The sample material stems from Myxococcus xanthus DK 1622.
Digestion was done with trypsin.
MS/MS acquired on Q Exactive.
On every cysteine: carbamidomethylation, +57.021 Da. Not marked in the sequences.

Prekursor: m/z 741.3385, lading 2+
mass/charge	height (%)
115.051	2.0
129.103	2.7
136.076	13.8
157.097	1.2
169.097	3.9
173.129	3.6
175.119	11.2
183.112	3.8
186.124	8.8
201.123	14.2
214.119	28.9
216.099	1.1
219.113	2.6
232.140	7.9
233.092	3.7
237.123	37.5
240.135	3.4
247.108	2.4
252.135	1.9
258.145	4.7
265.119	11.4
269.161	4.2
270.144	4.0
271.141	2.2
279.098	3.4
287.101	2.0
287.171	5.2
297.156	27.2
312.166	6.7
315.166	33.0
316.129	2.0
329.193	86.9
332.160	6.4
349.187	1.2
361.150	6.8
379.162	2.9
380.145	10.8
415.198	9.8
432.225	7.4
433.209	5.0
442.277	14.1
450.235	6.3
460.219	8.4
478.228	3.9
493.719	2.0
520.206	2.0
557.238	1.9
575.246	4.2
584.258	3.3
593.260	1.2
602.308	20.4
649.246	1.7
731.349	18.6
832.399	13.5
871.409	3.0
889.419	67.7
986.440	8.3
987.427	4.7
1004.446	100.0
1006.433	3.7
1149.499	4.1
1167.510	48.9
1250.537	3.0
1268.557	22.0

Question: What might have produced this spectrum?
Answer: GGVTYDGTECLPGR (0.99)

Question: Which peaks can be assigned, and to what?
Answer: y9 1004.446, y3 329.193, y8 889.419, y10 1167.510, int TY-CO 237.123, b4 315.166, b3 214.119, b4-H2O 297.156, y11 1268.557, y5 602.308, y6 731.349, int VT 201.123, y4 442.277, immonium Y 136.076, y7 832.399, int TY 265.119, y1 175.119, int TYD 380.145, a3 186.124, b5-H2O 460.219, y9-H2O 986.440, y2 232.140, y3-NH3 312.166, a5 450.235, a4 287.171, int GVT 258.145, y9-NH3 987.427, b6-H2O 575.246, y10-H2O 1149.499, b5 478.228, int VT-H2O 183.112, int VT-CO 173.129, int GVT-H2O 240.135, int YD 279.098, y10(2+) 584.258, b12 1250.537, y8-H2O 871.409, int GV-CO 129.103, int TY-H2O 247.108, b2 115.051, y9-H2O(2+) 493.719, int GV 157.097, b6 593.260

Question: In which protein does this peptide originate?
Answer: Conserved domain protein (MXAN_6548, Q1CY53), residues 177 to 190.

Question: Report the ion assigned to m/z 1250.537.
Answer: It is b12 at m/z 1250.537: the first 12 residues (GGVTYDGTECLP), charge 1+.